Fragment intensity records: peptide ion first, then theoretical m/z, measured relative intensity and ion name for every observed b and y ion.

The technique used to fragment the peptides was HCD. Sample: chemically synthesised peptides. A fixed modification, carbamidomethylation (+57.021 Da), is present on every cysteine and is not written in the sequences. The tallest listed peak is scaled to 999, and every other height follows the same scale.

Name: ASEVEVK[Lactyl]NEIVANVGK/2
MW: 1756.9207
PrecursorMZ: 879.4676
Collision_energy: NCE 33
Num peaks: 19
147.113 999 y1
159.076 177 b2
204.134 601 y2
288.119 564 b3
303.203 280 y3
387.187 399 b4
417.246 456 y4
488.283 847 y5
516.230 345 b5
587.351 599 y6
615.298 124 b6
700.435 314 y7
815.415 96 b7
829.478 224 y8
943.521 700 y9
1058.500 202 b9
1143.637 825 y10
1242.705 430 y11
1371.748 465 y12

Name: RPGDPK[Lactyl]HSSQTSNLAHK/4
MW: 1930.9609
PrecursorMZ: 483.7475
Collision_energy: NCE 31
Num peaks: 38
147.113 906 y1
178.108 32 y3++
234.650 14 y4++
254.161 137 b2
284.172 261 y2
291.672 31 y5++
300.163 121 y8+++
335.188 69 y6++
355.209 296 y3
385.711 69 y7++
388.191 20 b10+++
403.871 47 y11+++
421.874 32 b11+++
426.210 999 b4
430.722 57 b7++
449.741 12 y8++
468.293 171 y4
470.576 51 y12+++
474.238 316 b8++
502.927 55 y13+++
517.754 99 b9++
523.262 13 b5
536.773 54 y10++
581.784 119 b10++
582.336 481 y5
592.627 30 y16+++
605.302 45 y11++
632.307 22 b11++
669.368 94 y6
723.378 258 b6
732.845 7 b13++
770.416 115 y7
839.911 16 y15++
860.437 62 b7
947.469 11 b8
985.506 33 y9
1034.501 12 b9
1072.538 9 y10

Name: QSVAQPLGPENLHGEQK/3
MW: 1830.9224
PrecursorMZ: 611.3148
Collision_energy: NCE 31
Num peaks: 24
147.113 620 y1
216.098 195 b2
275.171 176 y2
299.651 87 y5++
315.166 198 b3
356.193 46 y6++
386.203 130 b4
413.214 19 y7++
461.235 131 y4
514.262 112 b5
526.262 277 y9++
554.773 999 y10++
598.294 132 y5
659.841 681 y12++
711.378 43 y6
714.865 109 b14++
724.399 51 b7
808.923 8 y15++
825.421 135 y7
852.439 87 y16++
954.464 16 y8
1051.517 178 y9
1108.538 750 y10
1318.675 61 y12

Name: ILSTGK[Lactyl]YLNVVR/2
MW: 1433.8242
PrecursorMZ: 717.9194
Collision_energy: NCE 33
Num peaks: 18
175.119 183 y1
227.175 229 b2
274.187 94 y2
314.207 44 b3
373.256 47 y3
418.232 8 b7++
472.277 10 b5
482.285 29 y7++
487.299 164 y4
510.795 11 y8++
600.383 227 y5
604.835 11 y10++
763.446 527 y6
963.562 159 y7
1020.584 436 y8
1121.631 283 y9
1208.663 999 y10
1321.747 87 y11

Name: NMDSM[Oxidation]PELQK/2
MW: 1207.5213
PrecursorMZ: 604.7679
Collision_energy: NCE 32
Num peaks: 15
147.113 538 y1
246.091 445 b2
275.171 224 y2
361.118 201 b3
381.197 35 y6++
388.255 211 y3
448.150 79 b4
547.746 29 y9++
595.185 32 b5
614.351 999 y5
761.386 124 y6
821.280 6 b7
848.418 295 y7
963.445 771 y8
1094.486 30 y9

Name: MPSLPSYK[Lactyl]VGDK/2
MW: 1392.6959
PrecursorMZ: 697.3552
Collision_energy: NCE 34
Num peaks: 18
147.113 71 y1
229.101 110 b2
262.140 17 y2
316.133 246 b3
319.161 69 y3
418.230 110 y4
429.217 56 b4
483.251 125 y8++
539.793 16 y9++
618.346 81 y5
631.835 52 y11++
781.409 52 y6
868.441 98 y7
965.494 999 y8
976.481 13 b8
1078.578 85 y9
1165.610 184 y10
1262.663 97 y11

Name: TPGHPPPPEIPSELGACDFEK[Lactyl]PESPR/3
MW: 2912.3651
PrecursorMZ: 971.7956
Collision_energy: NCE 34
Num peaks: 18
175.119 304 y1
256.129 36 b3
272.172 223 y2
359.204 203 y3
393.188 76 b4
455.725 64 b9++
512.267 48 b10++
531.267 36 y8++
585.299 999 y5
587.294 103 b6
785.415 343 y6
910.442 241 b9
914.458 199 y7
1000.465 73 b19++
1023.526 580 b10
1061.526 277 y8
1176.553 216 y9
1464.642 120 y12

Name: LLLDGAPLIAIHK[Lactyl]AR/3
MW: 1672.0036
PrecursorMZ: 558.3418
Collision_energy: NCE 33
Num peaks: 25
175.119 109 y1
227.175 584 b2
246.156 68 y2
292.169 37 y4++
340.259 31 b3
348.711 23 y5++
384.230 71 y6++
440.772 197 y7++
446.272 176 y3
497.314 52 y8++
545.840 999 y9++
581.359 43 y10++
583.331 497 y4
609.870 121 y11++
667.383 205 y12++
680.398 25 b7
696.415 324 y5
723.925 166 y13++
767.452 918 y6
880.536 499 y7
993.620 153 y8
1090.673 818 y9
1090.687 818 b11
1218.732 42 y11
1333.759 43 y12

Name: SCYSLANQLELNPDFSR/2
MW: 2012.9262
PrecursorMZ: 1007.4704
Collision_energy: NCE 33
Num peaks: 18
175.119 652 y1
248.070 754 b2
262.151 100 y2
409.219 869 y3
411.133 253 b3
498.165 119 b4
621.299 999 y5
682.286 111 b6
735.342 566 y6
848.426 569 y7
977.469 651 y8
1090.553 719 y9
1218.611 358 y10
1332.654 787 y11
1403.691 850 y12
1490.694 91 b13
1516.775 166 y13
1603.807 257 y14